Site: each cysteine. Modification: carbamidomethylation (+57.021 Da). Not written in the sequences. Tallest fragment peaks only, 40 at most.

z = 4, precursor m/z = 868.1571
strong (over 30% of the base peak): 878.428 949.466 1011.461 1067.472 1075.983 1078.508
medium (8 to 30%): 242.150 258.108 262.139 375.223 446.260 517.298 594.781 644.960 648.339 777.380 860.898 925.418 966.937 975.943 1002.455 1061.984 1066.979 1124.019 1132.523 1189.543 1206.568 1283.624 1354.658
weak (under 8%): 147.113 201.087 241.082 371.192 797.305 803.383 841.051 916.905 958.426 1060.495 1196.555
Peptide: QEVREAQEALEAHNDETAELQEATEMAALDK
Posterior probability: 99%
Chemical formula: C142H229N41O58S
Precursor mass error: +1.2 ppm
Stretches of unproven order: Q1-E2, V3-E11, H13-N14
Fragment assignments:
mz,ion
147.113,y1
201.087,int EA
241.082,b2-NH3
242.150,int LQ
258.108,b2
262.139,y2
371.192,int ELQ
375.223,y3
446.260,y4
517.298,y5
594.781,y11-H2O++
648.339,y6
777.380,y7
803.383,b14++
841.051,b22+++
860.898,b15++
878.428,y8
916.905,b16-NH3++
925.418,b16++
949.466,y9
966.937,b17-H2O++
975.943,b17++
1002.455,b18-H2O++
1011.461,b18++
1060.495,y10-H2O
1066.979,b19-H2O++
1067.472,b19-NH3++
1075.983,b19++
1078.508,y10
1124.019,b20-NH3++
1132.523,b20++
1189.543,y11-NH3
1196.555,b21++
1206.568,y11
1283.624,b11
1354.658,b12

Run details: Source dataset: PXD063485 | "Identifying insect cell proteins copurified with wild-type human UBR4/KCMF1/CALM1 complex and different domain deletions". The sample originates from Trichoplusia ni. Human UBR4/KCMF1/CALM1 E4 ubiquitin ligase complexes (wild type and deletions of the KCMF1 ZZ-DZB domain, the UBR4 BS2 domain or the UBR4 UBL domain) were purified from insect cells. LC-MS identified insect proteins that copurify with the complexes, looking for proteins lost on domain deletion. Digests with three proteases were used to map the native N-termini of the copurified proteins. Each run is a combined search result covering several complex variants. The sample: strain: High Five cells; material: purified recombinant human UBR4/KCMF1/CALM1 complex with copurified insect proteins; extract: HisTrap affinity and size-exclusion purification. The protease here was trypsin. MS/MS on Orbitrap Exploris 480, fragmentation by HCD.